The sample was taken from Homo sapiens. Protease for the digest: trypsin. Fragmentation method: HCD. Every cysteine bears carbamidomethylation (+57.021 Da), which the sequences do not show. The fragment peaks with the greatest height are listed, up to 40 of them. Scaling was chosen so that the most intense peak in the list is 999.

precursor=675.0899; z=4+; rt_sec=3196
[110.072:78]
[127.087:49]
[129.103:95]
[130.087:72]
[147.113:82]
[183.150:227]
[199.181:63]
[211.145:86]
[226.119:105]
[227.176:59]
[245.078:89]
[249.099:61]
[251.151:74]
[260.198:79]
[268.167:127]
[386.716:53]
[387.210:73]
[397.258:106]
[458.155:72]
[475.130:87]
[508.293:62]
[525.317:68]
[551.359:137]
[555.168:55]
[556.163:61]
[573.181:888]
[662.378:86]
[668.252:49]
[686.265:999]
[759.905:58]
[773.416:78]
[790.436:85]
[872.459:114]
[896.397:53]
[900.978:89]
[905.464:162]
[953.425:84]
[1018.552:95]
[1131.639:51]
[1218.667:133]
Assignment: [Acetyl]-GDEDDIPLGPQSNVSLLDQHQHLK (good)
Molecular formula: C115H181N33O42
Assignments: imm H = 110.072, y1-H2O = 129.103, y1-NH3 = 130.087, y1 = 147.113, y2 = 260.198, int. PLG = 268.167, y6-NH3++ = 387.210, y3 = 397.258, int. DEDD = 475.130, y4-NH3 = 508.293, y4 = 525.317, y5 = 662.378, y13++ = 759.905, y6-NH3 = 773.416, y6 = 790.436, y15++ = 872.459, y16++ = 900.978, y7 = 905.464, y8 = 1018.552, y9 = 1131.639, y10 = 1218.667